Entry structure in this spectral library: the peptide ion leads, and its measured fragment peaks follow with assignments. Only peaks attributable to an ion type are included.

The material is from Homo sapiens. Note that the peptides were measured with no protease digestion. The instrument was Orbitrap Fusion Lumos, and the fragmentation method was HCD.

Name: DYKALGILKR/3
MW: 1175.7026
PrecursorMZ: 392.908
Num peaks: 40
136.0758 501 imm. Y
157.1337 171 int. AL-CO
158.0925 29 y1-NH3
175.1190 454 y1
185.1286 60 int. AL
200.1395 55 y3-NH3++
208.6527 143 y3++
242.1498 65 int. ALG
242.1860 31 int. LK
251.1027 803 a2
265.1949 71 y4++
279.0977 29 b2
286.1876 74 y2-NH3
292.1654 50 int. YK
293.7055 170 y5++
300.2117 30 y8+++
303.2140 449 y2
313.2228 30 int. KAL
350.2475 176 y6++
354.5659 218 y9+++
363.2031 27 int. YKA
370.2449 124 int. KALG
385.7661 350 y7++
389.1826 29 b3-H2O
399.2711 77 y3-NH3
407.1932 36 b3
416.2981 999 y3
441.3000 90 y8-NH3++
449.8135 476 y8++
460.2193 79 b4-H2O
478.2298 130 b4
529.3819 133 y4
531.3451 27 y9++
569.3773 37 y5-NH3
586.4041 848 y5
630.3242 44 b6-H2O
648.3357 252 b6
699.4879 406 y6
761.4210 53 b7
770.5256 440 y7
Estimated probability: 0.99

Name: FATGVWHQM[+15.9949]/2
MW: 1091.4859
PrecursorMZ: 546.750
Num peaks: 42
110.0715 77 imm. H
120.0809 999 imm. F
129.1024 260 int. GV-CO
157.0972 44 int. GV
159.0765 74 int. TG
159.0918 43 imm. W
166.0533 54 y1
173.0921 65 int. AT
191.1180 722 a2
219.1129 521 b2
258.1453 63 int. TGV
266.1247 61 int. HQ
276.1017 93 y2-H2O
277.0854 85 y2-NH3
294.1118 175 y2
320.1610 58 b3
324.1456 91 int. WH
358.6629 45 y5++
359.1711 72 b4-H2O
367.1740 56 y3-CH4SO
428.6922 71 y7-H2O++
431.1707 345 y3
452.2063 50 int. WHQ
458.2370 73 b5-H2O
464.2099 148 y8-H2O++
480.2356 49 int. GVWH
537.7438 73 precursor-H2O++
538.2462 77 precursor-H2O++ isotope
600.2247 65 y4-NH3
617.2505 543 y4
652.3198 56 y5-CH4SO
709.3409 202 y6-CH4SO
716.3201 152 y5
773.3407 506 y6
810.3901 212 y7-CH4SO
856.3743 68 y7-H2O
857.3657 56 y7-NH3
874.3878 774 y7
881.4308 70 y8-CH4SO
927.4169 66 y8-H2O
928.4272 67 y8-H2O isotope
945.4258 204 y8
Estimated probability: 0.99

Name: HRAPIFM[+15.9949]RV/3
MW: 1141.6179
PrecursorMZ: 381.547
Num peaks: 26
110.0713 348 imm. H
120.0808 435 imm. F
147.5874 198 b2++
183.1057 234 b3++
223.1181 87 b4-NH3++
231.6321 492 b4++
257.1600 82 y2-NH3
277.1407 81 b2-NH3
288.1740 203 b5++
294.1667 122 b2
337.2087 66 a3
348.1772 108 b3-NH3
353.1928 211 b6-NH3++
357.2232 252 y3-CH4SO
360.2132 411 precursor-CH4SO+++
361.7079 136 b6++
365.2049 317 b3
421.2213 121 y3
445.2331 47 b4-NH3
504.2930 999 y4-CH4SO
547.3450 107 a5
568.2913 262 y4
575.3420 191 b5
617.3766 104 y5-CH4SO
714.4296 107 y6-CH4SO
722.4090 65 b6
Estimated probability: 0.99